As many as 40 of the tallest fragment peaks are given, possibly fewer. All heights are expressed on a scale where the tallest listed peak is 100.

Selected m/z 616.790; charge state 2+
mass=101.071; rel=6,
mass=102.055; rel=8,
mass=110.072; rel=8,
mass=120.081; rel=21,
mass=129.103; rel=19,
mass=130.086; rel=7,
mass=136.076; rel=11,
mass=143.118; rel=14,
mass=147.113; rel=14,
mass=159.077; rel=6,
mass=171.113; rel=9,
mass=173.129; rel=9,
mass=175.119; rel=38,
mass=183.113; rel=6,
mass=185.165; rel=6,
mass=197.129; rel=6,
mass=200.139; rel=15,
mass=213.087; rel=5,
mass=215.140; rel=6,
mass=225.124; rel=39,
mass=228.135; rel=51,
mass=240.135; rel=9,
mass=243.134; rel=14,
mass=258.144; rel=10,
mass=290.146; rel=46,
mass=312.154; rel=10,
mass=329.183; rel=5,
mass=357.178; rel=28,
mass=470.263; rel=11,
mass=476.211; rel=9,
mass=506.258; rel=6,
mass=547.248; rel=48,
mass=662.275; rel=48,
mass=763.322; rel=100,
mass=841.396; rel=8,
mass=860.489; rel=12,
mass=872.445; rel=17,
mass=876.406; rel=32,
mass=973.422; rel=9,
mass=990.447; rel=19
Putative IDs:
  (ac)-SLNLTDAADDR, probability 0.99
Calculated monoisotopic mass: 1231.5681 Da
Explained intensity: 71%
Bonds covered: 8 of 10
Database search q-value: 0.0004
From protein: Glycogen synthase kinase 3 (GSK3, Q388M1)
Residues: 2-12
Taxon: Trypanosoma brucei
Observed mass: 1231.565 Da
Order taken from the database: S1-L2, A8-D9
Marked peaks: 102.055: a1; 175.119: y1; 200.139: int LN-CO; 215.140: a2; 225.124: b2-H2O; 228.135: int LN; 243.134: b2; 290.146: y2; 329.183: a3; 357.178: b3; 470.263: b4; 476.211: y4; 547.248: y5; 662.275: y6; 763.322: y7; 876.406: y8; 973.422: y9-NH3; 990.447: y9

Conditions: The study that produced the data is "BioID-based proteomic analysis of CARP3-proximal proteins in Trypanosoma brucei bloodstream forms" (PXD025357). The sample originates from Trypanosoma brucei. Recorded for this sample: material: cells; time: bloodstream form. Enzyme: trypsin. For these measurements the instrument was Q Exactive. Where isotope peaks gave a fragment's charge, it was converted to its singly charged m/z.